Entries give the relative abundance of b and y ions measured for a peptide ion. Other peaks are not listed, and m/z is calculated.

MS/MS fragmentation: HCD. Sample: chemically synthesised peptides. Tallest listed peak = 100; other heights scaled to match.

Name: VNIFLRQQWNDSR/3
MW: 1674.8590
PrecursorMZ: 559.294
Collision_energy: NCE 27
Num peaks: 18
175.119 2 y1
214.119 46 b2
262.151 22 y2
327.203 8 b3
377.178 2 y3
474.271 1 b4
491.221 5 y4
545.263 15 y8 2+
601.805 46 y9 2+
675.339 100 y10 2+
677.300 6 y5
731.881 100 y11 2+
788.903 60 y12 2+
805.359 2 y6
933.417 2 y7
999.573 1 b8
1089.518 2 y8
1202.603 3 y9

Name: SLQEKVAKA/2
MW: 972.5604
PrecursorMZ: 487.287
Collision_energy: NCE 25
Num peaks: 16
201.123 88 b2
218.150 35 y2
289.187 19 y3
329.182 23 b3
378.716 47 b7 2+
387.229 100 y7 2+
388.255 15 y4
442.764 43 b8 2+
443.771 33 y8 2+
458.225 15 b4
516.350 25 y5
586.320 5 b5
645.393 46 y6
685.388 26 b6
756.425 61 b7
773.452 82 y7

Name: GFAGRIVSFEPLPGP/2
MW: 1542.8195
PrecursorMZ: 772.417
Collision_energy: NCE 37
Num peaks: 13
116.071 26 y1
173.092 47 y2
270.145 100 y3
383.229 1 y4
480.282 1 y5
489.257 5 b5
602.341 1 b6
701.409 3 b7
788.441 2 b8
935.510 4 b9
1064.552 19 b10
1161.605 4 b11
1274.689 15 b12

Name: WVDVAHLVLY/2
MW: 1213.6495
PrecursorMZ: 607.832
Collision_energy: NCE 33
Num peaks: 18
182.081 100 y1
286.155 46 b2
295.165 80 y2
354.677 32 b6 2+
401.182 14 b3
411.219 52 b7 2+
460.753 11 b8 2+
500.250 6 b4
571.287 6 b5
644.377 14 y5
708.346 51 b6
715.414 9 y6
814.482 8 y7
821.430 85 b7
920.499 83 b8
929.509 64 y8
1028.578 22 y9
1033.583 21 b9

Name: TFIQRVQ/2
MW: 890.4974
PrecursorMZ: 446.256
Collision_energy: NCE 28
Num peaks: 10
147.076 6 y1
249.123 30 b2
322.198 8 y5 2+
395.732 2 y6 2+
402.246 9 y3
530.305 47 y4
643.389 100 y5
646.367 3 b5
745.436 2 b6
790.457 7 y6